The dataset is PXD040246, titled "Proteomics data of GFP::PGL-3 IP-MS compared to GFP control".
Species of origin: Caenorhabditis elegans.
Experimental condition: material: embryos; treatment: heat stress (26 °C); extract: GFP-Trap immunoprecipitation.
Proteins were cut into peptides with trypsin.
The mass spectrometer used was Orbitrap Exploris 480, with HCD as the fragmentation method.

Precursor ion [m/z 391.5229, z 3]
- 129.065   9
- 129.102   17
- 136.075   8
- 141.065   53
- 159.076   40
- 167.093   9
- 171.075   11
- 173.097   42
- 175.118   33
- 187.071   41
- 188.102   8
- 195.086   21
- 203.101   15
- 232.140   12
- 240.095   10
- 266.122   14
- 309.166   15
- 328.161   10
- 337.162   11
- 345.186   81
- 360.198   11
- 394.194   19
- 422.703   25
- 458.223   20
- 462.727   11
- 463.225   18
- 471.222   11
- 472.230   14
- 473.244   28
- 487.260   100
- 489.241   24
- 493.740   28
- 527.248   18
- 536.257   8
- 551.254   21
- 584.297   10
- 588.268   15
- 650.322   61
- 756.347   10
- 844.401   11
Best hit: ADAAGHYPSQR
Match probability: 90%
Chemical formula: C49H73N17O17
Calculated mass: 1171.5370 Da
Mass error: +8.4 ppm
Backbone bonds with an ion: 8 of 10
Protein's organism: Caenorhabditis elegans
Residues whose order the peaks leave open: P8-Q10
Marked peaks: {"129.065": "int. AG", "136.075": "imm. Y", "159.076": "a2+", "167.093": "int. GH-CO", "175.118": "y1+", "187.071": "b2+", "195.086": "int. GH", "240.095": "b3-H2O+", "266.122": "int. AGH", "337.162": "int. AAGH", "394.194": "y6++", "422.703": "y7++", "458.223": "y8++", "487.260": "y4+", "493.740": "y9++", "551.254": "y10++", "650.322": "y5+", "844.401": "y7+"}